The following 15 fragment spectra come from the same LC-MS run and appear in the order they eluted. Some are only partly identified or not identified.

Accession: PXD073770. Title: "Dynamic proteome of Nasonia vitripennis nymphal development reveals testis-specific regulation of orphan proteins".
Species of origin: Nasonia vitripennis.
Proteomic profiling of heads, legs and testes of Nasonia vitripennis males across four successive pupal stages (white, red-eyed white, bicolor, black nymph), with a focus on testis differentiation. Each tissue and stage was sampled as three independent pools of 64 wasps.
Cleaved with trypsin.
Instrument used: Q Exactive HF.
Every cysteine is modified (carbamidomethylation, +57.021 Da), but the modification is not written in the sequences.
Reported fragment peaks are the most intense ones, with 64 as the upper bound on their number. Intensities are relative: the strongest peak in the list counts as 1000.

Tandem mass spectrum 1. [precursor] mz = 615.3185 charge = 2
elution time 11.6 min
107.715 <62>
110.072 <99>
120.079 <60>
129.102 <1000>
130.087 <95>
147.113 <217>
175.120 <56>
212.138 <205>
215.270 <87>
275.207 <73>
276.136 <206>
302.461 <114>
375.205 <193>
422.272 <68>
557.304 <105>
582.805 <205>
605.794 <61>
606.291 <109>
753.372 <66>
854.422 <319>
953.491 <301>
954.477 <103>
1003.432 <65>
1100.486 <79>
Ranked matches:
1) M(ox)KVTSEDFKK isolated at M+1: 99%
Explained intensity: 71%
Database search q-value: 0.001
Precursor neutral mass: 1228.622 Da (M+1 peak)
Assigned peaks: 147.113 = y1+, 275.207 = y2+, 422.272 = y3+, 753.372 = y6+, 854.422 = y7+, 953.491 = y8+, 276.136 = b2+, 375.205 = b3+, 129.102 = y1-H2O+, 130.087 = y1-NH3+, 212.138 = b2-CH4SO+, 120.079 = immonium F

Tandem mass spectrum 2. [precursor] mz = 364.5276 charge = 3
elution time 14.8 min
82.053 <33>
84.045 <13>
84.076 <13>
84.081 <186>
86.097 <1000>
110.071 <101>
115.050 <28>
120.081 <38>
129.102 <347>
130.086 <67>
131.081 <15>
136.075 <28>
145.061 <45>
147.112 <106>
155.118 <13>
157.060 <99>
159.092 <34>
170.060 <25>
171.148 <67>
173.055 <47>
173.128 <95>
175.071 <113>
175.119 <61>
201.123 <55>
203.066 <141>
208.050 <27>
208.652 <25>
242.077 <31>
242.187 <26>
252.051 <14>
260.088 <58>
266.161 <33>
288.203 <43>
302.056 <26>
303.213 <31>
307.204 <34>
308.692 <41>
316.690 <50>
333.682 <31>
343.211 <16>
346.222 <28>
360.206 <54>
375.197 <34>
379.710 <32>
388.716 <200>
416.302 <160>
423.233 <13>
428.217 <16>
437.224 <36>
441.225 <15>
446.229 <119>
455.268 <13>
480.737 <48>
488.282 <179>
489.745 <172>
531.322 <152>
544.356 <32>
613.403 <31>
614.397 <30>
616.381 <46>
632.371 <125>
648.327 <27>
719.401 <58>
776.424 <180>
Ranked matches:
1) LSDGSTDLRK: 99%
Explained intensity: 74%
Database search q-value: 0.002
Precursor neutral mass: 1090.561 Da
Assigned peaks: 147.112 = y1+, 303.213 = y2+, 416.302 = y3+, 208.652 = y3++, 531.322 = y4+, 632.371 = y5+, 316.690 = y5++, 719.401 = y6+, 360.206 = y6++, 776.424 = y7+, 388.716 = y7++, 446.229 = y8++, 489.745 = y9++, 201.123 = b2+, 129.102 = y1-H2O+, 130.086 = y1-NH3+, 379.710 = y7-H2O++, 437.224 = y8-H2O++, 480.737 = y9-H2O++, 173.128 = a2+, 145.061 = int(GS), 173.055 = int(DG), 175.071 = int(SD-CO), 203.066 = int(SD), 242.077 = int(SDG-H2O), 260.088 = int(SDG), 84.081 = immonium K-NH3, 86.097 = immonium L/I

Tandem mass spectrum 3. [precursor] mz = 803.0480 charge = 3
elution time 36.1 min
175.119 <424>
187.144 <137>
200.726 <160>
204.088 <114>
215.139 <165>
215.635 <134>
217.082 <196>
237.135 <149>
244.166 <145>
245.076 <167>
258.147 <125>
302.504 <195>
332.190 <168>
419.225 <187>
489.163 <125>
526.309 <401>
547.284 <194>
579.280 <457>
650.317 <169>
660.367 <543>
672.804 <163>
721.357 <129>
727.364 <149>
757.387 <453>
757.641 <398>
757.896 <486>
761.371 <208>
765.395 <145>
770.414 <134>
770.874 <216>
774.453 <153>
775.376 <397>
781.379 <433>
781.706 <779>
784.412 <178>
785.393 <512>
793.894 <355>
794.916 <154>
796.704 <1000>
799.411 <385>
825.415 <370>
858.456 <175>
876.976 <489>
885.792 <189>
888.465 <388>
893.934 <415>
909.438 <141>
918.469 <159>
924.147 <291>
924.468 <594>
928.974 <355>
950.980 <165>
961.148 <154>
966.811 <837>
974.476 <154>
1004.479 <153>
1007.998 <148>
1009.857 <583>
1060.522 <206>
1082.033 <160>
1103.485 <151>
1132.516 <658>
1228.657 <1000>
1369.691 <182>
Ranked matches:
1) EDFDLHKGKM(ox)EGDDIIQSGQK isolated at M+1: 99%
Explained intensity: 26%
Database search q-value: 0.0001
Precursor neutral mass: 2406.122 Da (M+1 peak)
Assigned peaks: 332.190 = y3+, 419.225 = y4+, 547.284 = y5+, 660.367 = y6+, 888.465 = y8+, 1060.522 = y10+, 761.371 = y14++, 825.415 = y15++, 893.934 = y16++, 1007.998 = y18++, 721.357 = y19+++, 245.076 = b2+, 258.147 = y2-NH3+, 489.163 = b4-H2O+, 217.082 = a2+, 781.379 = parent-CH4SO+++, 796.704 = parent-H2O+++

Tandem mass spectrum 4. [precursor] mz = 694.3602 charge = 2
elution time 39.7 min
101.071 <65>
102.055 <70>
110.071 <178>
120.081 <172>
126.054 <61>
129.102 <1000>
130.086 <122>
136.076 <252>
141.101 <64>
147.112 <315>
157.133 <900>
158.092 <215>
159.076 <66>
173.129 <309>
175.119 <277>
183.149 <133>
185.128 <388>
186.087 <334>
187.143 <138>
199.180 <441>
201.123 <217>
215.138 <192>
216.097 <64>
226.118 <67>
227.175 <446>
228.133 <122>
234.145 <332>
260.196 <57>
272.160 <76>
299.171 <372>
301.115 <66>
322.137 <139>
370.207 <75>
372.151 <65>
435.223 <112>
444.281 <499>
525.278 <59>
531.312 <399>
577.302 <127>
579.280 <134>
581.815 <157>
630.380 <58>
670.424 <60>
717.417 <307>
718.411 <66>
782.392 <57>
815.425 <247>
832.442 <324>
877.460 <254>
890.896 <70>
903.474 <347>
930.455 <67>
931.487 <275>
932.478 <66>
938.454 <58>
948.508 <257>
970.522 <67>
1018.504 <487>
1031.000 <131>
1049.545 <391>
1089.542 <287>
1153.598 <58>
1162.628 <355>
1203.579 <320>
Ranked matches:
1) AINADADSVSPISK: 99%
Explained intensity: 57%
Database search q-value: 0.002
Precursor neutral mass: 1386.706 Da
Assigned peaks: 147.112 = y1+, 234.145 = y2+, 444.281 = y4+, 531.312 = y5+, 630.380 = y6+, 717.417 = y7+, 832.442 = y8+, 903.474 = y9+, 1018.504 = y10+, 1089.542 = y11+, 1203.579 = y12+, 185.128 = b2+, 299.171 = b3+, 370.207 = b4+, 129.102 = y1-H2O+, 130.086 = y1-NH3+, 157.133 = a2+, 158.092 = int(NA-CO), 173.129 = int(IS-CO), 186.087 = int(NA), 201.123 = int(IS), 228.133 = int(IN), 301.115 = int(NAD), 372.151 = int(NADA)

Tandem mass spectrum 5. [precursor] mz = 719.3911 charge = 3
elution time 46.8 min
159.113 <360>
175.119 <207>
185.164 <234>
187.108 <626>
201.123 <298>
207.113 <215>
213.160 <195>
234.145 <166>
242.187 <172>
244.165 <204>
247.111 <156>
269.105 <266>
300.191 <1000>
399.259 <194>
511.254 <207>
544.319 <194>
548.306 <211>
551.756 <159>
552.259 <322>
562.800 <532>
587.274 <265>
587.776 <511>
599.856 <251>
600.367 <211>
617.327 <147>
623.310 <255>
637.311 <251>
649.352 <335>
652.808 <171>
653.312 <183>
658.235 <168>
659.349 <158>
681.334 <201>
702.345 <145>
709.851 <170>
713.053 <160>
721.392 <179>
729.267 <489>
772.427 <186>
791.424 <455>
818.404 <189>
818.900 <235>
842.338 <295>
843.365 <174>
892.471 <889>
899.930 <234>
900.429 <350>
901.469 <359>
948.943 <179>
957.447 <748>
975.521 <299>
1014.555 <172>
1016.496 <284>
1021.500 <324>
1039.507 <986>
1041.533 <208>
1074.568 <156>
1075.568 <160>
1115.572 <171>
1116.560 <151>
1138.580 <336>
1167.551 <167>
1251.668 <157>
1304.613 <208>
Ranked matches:
1) EVEQLRQEKLEIDQQLR isolated at M+2: 90%
Explained intensity: 10%
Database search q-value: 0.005
Precursor neutral mass: 2155.151 Da (M+2 peak)
Assigned peaks: 175.119 = y1+, 544.319 = y4+, 659.349 = y5+, 772.427 = y6+, 901.469 = y7+, 1014.555 = y8+, 201.123 = a2+, 713.053 = parent-NH3+++

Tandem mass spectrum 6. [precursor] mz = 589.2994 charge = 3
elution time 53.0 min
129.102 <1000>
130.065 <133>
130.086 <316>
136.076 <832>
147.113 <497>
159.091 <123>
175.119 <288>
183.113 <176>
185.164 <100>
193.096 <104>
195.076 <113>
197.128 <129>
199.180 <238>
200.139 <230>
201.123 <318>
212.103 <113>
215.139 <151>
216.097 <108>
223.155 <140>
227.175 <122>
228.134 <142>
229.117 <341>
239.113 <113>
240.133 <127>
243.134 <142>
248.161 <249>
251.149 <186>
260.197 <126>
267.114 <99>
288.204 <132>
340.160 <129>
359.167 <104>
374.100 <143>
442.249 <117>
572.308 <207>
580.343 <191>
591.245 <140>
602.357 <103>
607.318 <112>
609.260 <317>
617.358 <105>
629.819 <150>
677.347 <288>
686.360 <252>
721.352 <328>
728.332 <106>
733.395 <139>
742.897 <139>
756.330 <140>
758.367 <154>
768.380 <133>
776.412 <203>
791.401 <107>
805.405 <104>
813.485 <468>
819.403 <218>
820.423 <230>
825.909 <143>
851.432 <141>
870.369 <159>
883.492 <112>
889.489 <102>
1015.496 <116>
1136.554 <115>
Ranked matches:
1) IDASQIDGIVKDNM(ox)TK isolated at M+2: 70%
2) something else: 30%
Precursor neutral mass: 1764.876 Da (M+2 peak)
Assigned peaks: 147.113 = y1+, 248.161 = y2+, 851.432 = y7+, 1136.554 = y10+, 768.380 = y14++, 825.909 = y15++, 229.117 = b2+, 129.102 = y1-H2O+, 130.086 = y1-NH3+, 201.123 = a2+

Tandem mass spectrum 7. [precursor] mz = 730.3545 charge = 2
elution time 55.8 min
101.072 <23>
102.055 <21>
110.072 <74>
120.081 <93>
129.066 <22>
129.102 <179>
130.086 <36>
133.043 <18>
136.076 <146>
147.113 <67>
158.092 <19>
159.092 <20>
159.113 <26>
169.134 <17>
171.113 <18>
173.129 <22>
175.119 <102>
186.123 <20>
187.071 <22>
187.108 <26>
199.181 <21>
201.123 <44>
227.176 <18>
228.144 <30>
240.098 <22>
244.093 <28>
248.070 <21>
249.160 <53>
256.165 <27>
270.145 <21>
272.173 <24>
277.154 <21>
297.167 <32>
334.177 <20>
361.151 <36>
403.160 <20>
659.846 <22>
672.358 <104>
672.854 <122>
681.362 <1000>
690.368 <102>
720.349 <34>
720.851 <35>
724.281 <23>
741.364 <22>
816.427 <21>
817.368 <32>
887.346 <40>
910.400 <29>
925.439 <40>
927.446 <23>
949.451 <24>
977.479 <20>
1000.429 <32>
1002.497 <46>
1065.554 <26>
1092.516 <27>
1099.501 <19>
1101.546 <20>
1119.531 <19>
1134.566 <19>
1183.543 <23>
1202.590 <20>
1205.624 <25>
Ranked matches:
1) QQYLNSDSSFLR isolated at M+2: 40%
2) something else: 60%
Precursor neutral mass: 1458.694 Da (M+2 peak)
Assigned peaks: 175.119 = y1+, 925.439 = y8+, 158.092 = y1-NH3+, 240.098 = b2-NH3+, 403.160 = b3-NH3+, 101.072 = a1+, 720.349 = parent-H2O++, 720.851 = parent-NH3++, 120.081 = immonium F, 136.076 = immonium Y

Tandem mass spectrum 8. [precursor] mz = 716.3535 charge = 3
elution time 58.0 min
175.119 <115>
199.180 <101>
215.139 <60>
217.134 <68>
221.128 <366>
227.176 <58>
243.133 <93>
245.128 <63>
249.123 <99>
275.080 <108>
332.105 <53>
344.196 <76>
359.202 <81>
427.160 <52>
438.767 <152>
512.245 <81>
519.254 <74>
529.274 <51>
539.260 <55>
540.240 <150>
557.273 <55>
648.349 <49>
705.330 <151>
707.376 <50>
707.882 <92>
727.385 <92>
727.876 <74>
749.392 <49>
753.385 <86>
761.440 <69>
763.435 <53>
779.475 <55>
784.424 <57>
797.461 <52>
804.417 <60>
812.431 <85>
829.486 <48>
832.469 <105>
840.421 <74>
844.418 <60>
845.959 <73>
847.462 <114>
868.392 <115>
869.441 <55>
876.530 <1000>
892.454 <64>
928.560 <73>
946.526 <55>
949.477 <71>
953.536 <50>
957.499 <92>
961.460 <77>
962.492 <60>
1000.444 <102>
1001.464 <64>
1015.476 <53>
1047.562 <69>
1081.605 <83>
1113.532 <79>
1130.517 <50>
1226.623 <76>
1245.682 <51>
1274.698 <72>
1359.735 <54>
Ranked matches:
1) TFNCGIGGILLCSPEHKDK isolated at M+1: 98%
Explained intensity: 22%
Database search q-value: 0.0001
Precursor neutral mass: 2146.039 Da (M+1 peak)
Assigned peaks: 753.385 = y6+, 840.421 = y7+, 1000.444 = y8+, 1113.532 = y9+, 557.273 = y9++, 1226.623 = y10+, 727.385 = y13++, 812.431 = y15++, 892.454 = y16++, 949.477 = y17++, 249.123 = b2+, 221.128 = a2+, 332.105 = int(NCG)

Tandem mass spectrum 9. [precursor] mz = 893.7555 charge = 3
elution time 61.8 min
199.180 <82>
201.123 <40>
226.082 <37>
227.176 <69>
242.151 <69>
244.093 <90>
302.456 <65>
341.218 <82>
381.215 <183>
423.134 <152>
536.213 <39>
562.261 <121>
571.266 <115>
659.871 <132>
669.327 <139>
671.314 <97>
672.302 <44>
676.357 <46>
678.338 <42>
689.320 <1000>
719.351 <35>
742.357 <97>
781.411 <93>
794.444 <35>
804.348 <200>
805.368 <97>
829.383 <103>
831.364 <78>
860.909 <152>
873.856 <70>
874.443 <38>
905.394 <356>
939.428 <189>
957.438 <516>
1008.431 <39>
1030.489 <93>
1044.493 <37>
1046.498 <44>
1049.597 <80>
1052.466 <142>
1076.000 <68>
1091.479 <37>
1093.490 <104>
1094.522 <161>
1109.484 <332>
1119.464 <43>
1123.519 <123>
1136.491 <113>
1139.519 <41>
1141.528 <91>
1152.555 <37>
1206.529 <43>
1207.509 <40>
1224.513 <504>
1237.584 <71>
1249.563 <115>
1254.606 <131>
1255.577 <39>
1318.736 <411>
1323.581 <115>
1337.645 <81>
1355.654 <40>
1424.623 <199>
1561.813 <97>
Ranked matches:
1) VGETFHASQPSITVDGFTDPSNSER isolated at M+1: 90%
Explained intensity: 62%
Precursor neutral mass: 2678.245 Da (M+1 peak)
Assigned peaks: 689.320 = y6+, 804.348 = y7+, 905.394 = y8+, 1052.466 = y9+, 1109.484 = y10+, 1224.513 = y11+, 1323.581 = y12+, 1424.623 = y13+, 671.314 = b6+, 742.357 = b7+, 829.383 = b8+, 957.438 = b9+, 1141.528 = b11+, 571.266 = b11++, 1254.606 = b12+, 1355.654 = b13+, 678.338 = b13++, 672.302 = y6-NH3+, 1091.479 = y10-H2O+, 939.428 = b9-H2O+, 1123.519 = b11-H2O+, 562.261 = b11-H2O++, 1237.584 = b12-NH3+, 1337.645 = b13-H2O+, 669.327 = b13-H2O++, 719.351 = b14-NH3++, 805.368 = b16-NH3++, 201.123 = int(SI)

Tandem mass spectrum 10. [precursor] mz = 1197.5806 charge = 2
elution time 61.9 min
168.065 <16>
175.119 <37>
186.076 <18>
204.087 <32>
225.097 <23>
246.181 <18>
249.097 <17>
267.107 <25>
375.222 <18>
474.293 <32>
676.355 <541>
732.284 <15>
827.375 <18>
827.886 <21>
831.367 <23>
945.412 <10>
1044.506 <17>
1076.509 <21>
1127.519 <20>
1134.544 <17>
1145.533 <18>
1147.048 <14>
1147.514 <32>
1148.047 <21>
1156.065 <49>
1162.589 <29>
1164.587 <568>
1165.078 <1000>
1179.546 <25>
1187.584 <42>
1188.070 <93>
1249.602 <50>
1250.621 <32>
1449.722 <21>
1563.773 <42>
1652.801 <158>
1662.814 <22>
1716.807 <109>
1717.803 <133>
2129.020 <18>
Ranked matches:
1) EHGSSSFVNSISSQENMVVEVK: 90%
Explained intensity: 11%
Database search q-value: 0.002
Precursor neutral mass: 2393.147 Da
Assigned peaks: 246.181 = y2+, 375.222 = y3+, 474.293 = y4+, 1162.589 = y10+, 1249.602 = y11+, 1449.722 = y13+, 1563.773 = y14+, 1662.814 = y15+, 267.107 = b2+, 732.284 = b7+, 831.367 = b8+, 945.412 = b9+, 1145.533 = b11+, 249.097 = b2-H2O+, 1127.519 = b11-H2O+

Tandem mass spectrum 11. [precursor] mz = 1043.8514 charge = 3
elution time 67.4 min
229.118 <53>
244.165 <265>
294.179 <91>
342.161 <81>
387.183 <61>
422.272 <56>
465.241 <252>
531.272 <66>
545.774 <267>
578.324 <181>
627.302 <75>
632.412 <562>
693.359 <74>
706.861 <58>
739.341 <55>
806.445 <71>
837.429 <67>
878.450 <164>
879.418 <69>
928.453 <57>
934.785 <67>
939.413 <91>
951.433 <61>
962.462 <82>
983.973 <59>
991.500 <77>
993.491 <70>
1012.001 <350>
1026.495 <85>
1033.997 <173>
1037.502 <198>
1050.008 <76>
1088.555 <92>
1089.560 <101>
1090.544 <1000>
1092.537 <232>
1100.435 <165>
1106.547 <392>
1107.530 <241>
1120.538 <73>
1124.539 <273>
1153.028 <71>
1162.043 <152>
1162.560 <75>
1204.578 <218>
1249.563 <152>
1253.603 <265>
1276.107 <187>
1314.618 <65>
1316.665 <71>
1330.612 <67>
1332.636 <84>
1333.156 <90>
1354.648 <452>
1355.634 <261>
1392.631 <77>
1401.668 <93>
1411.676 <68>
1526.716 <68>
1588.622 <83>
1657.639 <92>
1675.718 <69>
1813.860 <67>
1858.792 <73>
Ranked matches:
1) EVVHIDIANDPITNADYKEDEDPIKFK isolated at M+1: 80%
2) EVVHIDIAN(deam)DPITNADYKEDEDPIKFK: 10%
3) something else: 10%
Either deamidation, or the instrument picked a heavier isotope.
Precursor neutral mass: 3128.532 Da (M+1 peak)
Assigned peaks, taking the likeliest candidate: 294.179 = y2+, 422.272 = y3+, 632.412 = y5+, 991.500 = y8+, 1120.538 = y9+, 1411.676 = y11+, 1526.716 = y12+, 1012.001 = y17++, 1162.043 = y20++, 1276.107 = y22++, 1332.636 = y23++, 229.118 = b2+, 465.241 = b4+, 578.324 = b5+, 693.359 = b6+, 806.445 = b7+, 1106.547 = b10+, 1316.665 = b12+, 1153.028 = y20-H2O++, 1088.555 = b10-H2O+, 1037.502 = parent-H2O+++, 1089.560 = b10-H2O+ M+1

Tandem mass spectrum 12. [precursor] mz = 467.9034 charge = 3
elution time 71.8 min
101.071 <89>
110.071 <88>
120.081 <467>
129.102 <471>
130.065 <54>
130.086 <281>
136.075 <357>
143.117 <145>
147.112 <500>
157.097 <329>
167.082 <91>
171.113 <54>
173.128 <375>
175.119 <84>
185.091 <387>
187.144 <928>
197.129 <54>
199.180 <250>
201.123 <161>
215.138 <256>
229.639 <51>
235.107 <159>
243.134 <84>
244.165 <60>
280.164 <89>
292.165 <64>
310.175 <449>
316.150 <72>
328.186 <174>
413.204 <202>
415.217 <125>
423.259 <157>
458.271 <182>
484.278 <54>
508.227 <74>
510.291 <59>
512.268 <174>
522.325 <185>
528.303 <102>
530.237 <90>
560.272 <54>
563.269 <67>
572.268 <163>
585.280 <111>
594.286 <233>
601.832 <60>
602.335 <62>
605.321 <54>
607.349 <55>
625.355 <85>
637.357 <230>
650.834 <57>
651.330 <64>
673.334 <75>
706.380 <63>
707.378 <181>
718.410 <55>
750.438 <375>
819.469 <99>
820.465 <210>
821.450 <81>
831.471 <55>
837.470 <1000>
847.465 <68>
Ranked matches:
1) TLTIIDTGIGMTK + a calcium ion in place of two protons (+37.947 Da) (site open): 40%
2) something else: 60%
Precursor neutral mass: 1400.688 Da
Assigned peaks: 147.112 = y1+, 707.378 = y7+, 594.286 = y11++, 650.834 = y12++, 215.138 = b2+, 129.102 = y1-H2O+, 130.086 = y1-NH3+, 585.280 = y11-H2O++, 197.129 = b2-H2O+, 187.144 = a2+, 651.330 = y12++ M+1

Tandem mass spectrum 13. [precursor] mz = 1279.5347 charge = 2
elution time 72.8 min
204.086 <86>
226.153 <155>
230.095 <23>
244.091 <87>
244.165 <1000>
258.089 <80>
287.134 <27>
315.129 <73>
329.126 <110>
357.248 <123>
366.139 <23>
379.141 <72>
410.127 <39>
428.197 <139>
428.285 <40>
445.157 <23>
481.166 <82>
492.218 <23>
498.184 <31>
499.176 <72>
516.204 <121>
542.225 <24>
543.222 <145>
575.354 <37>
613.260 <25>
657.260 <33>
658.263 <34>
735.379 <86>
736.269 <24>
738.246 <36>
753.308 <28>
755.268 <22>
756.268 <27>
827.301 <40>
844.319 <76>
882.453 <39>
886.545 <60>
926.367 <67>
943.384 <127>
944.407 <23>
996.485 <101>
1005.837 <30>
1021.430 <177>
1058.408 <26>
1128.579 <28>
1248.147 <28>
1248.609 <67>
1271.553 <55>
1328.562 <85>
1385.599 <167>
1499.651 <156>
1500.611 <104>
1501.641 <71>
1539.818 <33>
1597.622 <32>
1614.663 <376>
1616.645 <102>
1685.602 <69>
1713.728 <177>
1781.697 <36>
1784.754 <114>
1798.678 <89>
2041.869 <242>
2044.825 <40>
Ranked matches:
1) ADGASNPCAVDNGGCDNFCFAIPK isolated at M+1: 99%
Explained intensity: 79%
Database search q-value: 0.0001
Precursor neutral mass: 2557.055 Da (M+1 peak)
Assigned peaks: 244.165 = y2+, 357.248 = y3+, 428.285 = y4+, 575.354 = y5+, 735.379 = y6+, 882.453 = y7+, 996.485 = y8+, 1271.553 = y10+, 1328.562 = y11+, 1385.599 = y12+, 1499.651 = y13+, 1614.663 = y14+, 1713.728 = y15+, 1784.754 = y16+, 2041.869 = y18+, 1021.430 = y18++, 244.091 = b3+, 315.129 = b4+, 516.204 = b6+, 613.260 = b7+, 844.319 = b9+, 943.384 = b10+, 1058.408 = b11+, 226.153 = y2-H2O+, 1597.622 = y14-NH3+, 499.176 = b6-NH3+, 755.268 = b8-H2O+, 756.268 = b8-NH3+, 827.301 = b9-NH3+, 926.367 = b10-NH3+, 287.134 = a4+, 230.095 = int(PC-CO), 258.089 = int(PC), 329.126 = int(PCA), 379.141 = int(CFA), 428.197 = int(PCAV), 543.222 = int(PCAVD), 657.260 = int(PCAVDN), 658.263 = int(PCAVDN) M+1

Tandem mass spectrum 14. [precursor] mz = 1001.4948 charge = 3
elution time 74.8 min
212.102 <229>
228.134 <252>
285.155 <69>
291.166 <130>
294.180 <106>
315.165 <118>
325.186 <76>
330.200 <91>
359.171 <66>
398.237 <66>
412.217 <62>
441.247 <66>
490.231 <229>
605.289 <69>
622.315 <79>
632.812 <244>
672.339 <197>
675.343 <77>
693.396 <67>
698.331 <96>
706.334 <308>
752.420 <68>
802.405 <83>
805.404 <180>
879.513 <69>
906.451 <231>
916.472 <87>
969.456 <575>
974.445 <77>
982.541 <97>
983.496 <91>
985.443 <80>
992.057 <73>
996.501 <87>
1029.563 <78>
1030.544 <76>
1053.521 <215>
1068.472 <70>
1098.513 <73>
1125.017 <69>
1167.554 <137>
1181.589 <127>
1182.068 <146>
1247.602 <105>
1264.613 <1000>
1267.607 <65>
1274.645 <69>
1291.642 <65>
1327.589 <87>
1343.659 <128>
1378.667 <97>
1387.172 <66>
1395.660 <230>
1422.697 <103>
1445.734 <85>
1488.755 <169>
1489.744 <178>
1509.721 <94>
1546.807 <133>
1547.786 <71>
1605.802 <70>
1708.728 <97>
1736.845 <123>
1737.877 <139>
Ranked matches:
1) LNSPNILITNHDSSVMPNFTVTQADGSK isolated at M+2: 99%
Explained intensity: 52%
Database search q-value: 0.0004
Precursor neutral mass: 3001.463 Da (M+2 peak)
Assigned peaks: 291.166 = y3+, 605.289 = y6+, 706.334 = y7+, 805.404 = y8+, 906.451 = y9+, 1053.521 = y10+, 1167.554 = y11+, 1264.613 = y12+, 632.812 = y12++, 1395.660 = y13+, 698.331 = y13++, 1125.017 = y21++, 1343.659 = y25++, 1387.172 = y26++, 228.134 = b2+, 315.165 = b3+, 412.217 = b4+, 752.420 = b7+, 1605.802 = b15+, 1736.845 = b16+, 1378.667 = y26-NH3++, 622.315 = b6-NH3+, 1488.755 = b14-H2O+, 212.102 = int(PN), 325.186 = int(PNI), 359.171 = int(PNF)

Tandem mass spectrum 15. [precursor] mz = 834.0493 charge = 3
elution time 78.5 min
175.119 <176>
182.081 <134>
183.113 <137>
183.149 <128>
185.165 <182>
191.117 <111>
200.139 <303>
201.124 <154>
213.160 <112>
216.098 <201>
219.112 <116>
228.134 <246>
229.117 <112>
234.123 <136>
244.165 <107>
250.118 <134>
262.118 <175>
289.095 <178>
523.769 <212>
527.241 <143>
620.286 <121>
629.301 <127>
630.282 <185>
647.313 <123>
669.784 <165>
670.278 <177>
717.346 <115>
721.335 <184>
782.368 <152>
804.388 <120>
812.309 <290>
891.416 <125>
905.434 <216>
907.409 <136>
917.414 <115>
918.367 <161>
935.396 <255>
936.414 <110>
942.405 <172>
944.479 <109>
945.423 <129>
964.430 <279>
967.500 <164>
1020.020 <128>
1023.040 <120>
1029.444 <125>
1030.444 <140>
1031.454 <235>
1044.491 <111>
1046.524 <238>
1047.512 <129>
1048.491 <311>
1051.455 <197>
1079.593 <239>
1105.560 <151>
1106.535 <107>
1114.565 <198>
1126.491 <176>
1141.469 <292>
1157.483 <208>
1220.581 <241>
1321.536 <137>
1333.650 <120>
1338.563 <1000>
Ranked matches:
1) NFANTVCQLIPDGEKPSACSQY isolated at M+1: 90%
Explained intensity: 32%
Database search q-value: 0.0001
Precursor neutral mass: 2499.126 Da (M+1 peak)
Assigned peaks: 182.081 = y1+, 1126.491 = y10+, 1338.563 = y12+, 669.784 = y12++, 262.118 = b2+, 647.313 = b6+, 935.396 = b8+, 1048.491 = b9+, 1051.455 = y9-H2O+, 1321.536 = y12-NH3+, 629.301 = b6-H2O+, 630.282 = b6-NH3+, 918.367 = b8-NH3+, 1031.454 = b9-NH3+, 234.123 = a2+, 907.409 = a8+